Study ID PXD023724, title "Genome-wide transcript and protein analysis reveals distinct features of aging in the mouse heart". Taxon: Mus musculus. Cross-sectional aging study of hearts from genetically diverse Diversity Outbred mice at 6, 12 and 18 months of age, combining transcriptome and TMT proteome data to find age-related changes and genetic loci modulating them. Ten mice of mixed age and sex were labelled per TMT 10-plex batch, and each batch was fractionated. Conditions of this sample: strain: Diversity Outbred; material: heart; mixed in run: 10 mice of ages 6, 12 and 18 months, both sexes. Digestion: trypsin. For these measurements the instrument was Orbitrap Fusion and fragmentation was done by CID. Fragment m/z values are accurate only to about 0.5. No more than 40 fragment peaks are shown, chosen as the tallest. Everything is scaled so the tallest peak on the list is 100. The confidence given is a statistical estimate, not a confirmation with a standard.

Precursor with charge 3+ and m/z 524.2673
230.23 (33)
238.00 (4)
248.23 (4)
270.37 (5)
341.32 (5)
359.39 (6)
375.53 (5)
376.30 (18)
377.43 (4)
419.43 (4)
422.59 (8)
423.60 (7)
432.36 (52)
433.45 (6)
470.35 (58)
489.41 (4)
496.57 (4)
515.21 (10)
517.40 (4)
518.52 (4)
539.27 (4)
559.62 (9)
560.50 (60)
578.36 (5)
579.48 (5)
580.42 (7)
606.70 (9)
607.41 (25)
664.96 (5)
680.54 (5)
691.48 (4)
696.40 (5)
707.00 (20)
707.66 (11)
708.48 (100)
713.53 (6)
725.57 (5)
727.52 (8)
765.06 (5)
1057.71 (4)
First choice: no reliable match